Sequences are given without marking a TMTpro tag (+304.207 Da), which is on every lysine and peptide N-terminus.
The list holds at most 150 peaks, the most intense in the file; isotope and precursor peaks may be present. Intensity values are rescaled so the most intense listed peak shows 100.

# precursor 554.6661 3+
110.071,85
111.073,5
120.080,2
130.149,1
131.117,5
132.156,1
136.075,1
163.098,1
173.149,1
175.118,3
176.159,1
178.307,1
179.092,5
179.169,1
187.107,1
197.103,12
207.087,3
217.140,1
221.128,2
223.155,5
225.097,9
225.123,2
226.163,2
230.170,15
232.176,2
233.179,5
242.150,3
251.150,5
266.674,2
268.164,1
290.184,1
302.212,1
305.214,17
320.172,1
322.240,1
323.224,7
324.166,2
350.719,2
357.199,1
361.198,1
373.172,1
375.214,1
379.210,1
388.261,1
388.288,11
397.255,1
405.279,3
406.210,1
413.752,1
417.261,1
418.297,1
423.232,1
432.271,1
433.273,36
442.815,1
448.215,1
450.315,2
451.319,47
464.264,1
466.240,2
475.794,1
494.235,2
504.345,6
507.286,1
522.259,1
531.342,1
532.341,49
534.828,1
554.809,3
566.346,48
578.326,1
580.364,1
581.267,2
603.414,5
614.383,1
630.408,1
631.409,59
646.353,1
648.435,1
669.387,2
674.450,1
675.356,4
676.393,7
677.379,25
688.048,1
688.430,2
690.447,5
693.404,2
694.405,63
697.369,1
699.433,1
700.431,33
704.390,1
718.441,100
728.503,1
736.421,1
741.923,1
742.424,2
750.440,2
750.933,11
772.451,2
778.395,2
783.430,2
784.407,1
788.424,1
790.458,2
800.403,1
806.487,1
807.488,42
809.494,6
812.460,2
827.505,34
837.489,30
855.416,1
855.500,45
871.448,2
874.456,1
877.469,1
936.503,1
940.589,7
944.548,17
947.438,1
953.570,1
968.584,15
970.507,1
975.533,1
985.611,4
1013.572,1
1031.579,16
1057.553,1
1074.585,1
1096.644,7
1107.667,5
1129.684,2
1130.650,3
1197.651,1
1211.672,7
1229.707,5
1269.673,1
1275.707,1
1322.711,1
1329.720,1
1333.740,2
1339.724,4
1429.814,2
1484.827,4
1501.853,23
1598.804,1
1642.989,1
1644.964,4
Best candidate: QVVSHLQDK (99%)
Modifications: only the fixed ones
Error: +0.4 ppm
Share of listed intensity explained: 80%
Backbone bonds with an ion: 8 of 8
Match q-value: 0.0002
Residues whose order the peaks leave open: none
Labelled peaks: 451.319 (y1), 226.163 (y1^2), 566.346 (y2), 694.405 (y3), 807.488 (y4), 944.548 (y5), 1031.579 (y6), 1130.650 (y7), 1229.707 (y8), 433.273 (b1), 532.341 (b2), 631.409 (b3), 718.441 (b4), 855.500 (b5), 968.584 (b6), 1096.644 (b7), 1211.672 (b8), 676.393 (y3-H2O), 677.379 (y3-NH3), 790.458 (y4-NH3), 464.264 (y5-NH3^2), 1013.572 (y6-H2O), 507.286 (y6-H2O^2), 614.383 (b3-NH3), 700.431 (b4-H2O), 837.489 (b5-H2O), 475.794 (b6-H2O^2), 405.279 (a1), 504.345 (a2), 603.414 (a3), 690.447 (a4), 827.505 (a5), 940.589 (a6), 187.107 (internal VS), 197.103 (internal SH-CO), 207.087 (internal SH-H2O), 223.155 (internal HL-CO), 225.097 (internal SH), 242.150 (internal LQ), 251.150 (internal HL), 324.166 (internal VSH), 379.210 (internal HLQ), 423.232 (internal VVSH), 466.240 (internal SHLQ), 494.235 (internal HLQD), 110.071 (Imm-H), 305.214 (tag ion), 111.073 (Imm-H 13C)

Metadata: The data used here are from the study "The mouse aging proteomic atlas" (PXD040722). The sample material stems from Mus musculus. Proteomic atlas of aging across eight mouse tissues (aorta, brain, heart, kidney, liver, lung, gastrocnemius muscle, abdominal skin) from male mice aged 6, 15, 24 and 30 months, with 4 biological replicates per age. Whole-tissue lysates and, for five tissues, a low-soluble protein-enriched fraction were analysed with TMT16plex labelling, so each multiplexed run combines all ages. Experimental condition: strain: C57BL/6J; genotype: wild type; mixed in run: ages 6, 15, 24 and 30 months. Peptides were generated by digestion with trypsin. Spectra were acquired on Orbitrap Fusion Lumos.